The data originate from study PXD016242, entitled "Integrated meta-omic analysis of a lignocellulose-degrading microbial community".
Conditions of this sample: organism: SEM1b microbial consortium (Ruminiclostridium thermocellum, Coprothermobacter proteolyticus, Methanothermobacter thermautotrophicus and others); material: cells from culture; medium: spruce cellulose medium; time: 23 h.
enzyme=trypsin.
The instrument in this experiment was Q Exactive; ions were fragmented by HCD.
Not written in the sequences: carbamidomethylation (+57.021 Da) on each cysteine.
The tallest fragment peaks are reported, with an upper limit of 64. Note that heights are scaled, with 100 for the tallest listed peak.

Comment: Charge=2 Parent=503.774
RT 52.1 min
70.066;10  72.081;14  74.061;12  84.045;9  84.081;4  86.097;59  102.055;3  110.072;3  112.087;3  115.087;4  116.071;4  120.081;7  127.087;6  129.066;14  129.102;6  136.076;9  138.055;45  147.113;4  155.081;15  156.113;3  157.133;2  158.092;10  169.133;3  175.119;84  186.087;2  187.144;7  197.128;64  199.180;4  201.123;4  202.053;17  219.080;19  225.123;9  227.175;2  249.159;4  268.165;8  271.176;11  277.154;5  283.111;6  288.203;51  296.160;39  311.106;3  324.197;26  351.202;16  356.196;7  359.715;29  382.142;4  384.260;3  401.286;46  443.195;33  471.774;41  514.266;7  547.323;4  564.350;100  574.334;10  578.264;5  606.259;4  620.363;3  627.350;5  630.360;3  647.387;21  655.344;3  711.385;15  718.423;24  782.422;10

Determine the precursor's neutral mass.
The value is 1005.533 Da, the product of (m/z − 1.00728) and 2.

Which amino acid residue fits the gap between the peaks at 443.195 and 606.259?
Gap 163.064: tyrosine (Y), residue mass 163.063.

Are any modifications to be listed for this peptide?
Yes, cyclisation to pyroglutamate on the N-terminus and oxidation on M4.

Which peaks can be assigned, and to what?
175.12 is y1 +R | 288.20 is y2 +I | 401.29 is y3 +L | 564.35 is y4 +Y | 711.39 is y5 +M[Oxidation] | 356.20 is y5++ | 782.42 is y6 +A | 225.12 is b2 +[Gln->pyro-Glu]-QI | 296.16 is b3 +A | 443.20 is b4 +M[Oxidation] | 606.26 is b5 +Y | 158.09 is y1-NH3 | 271.18 is y2-NH3 | 384.26 is y3-NH3 | 547.32 is y4-NH3 | 647.39 is y5-CH4SO | 324.20 is y5-CH4SO++ | 718.42 is y6-CH4SO | 655.34 is b6-CH4SO | 84.05 is a1 | 197.13 is a2 | 268.17 is a3 | 578.26 is a5 | 471.77 is p-CH4SO++ | 199.18 is int. LI-CO | 219.08 is int. AM[Oxidation] | 227.18 is int. LI | 249.16 is int. YL-CO | 277.15 is int. YL | 283.11 is int. M[Oxidation]Y-CO | 311.11 is int. M[Oxidation]Y | 382.14 is int. AM[Oxidation]Y | 86.10 is L/I immonium | 112.09 is R-NH3 immonium | 136.08 is Y immonium

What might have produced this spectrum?
[Gln->pyro-Glu]-QIAM[Oxidation]YLIR 99%

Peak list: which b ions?
b2, b3, b4 and b5.

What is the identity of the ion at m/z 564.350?
It is y4 at m/z 564.350: the last 4 residues (YLIR), charge 1+.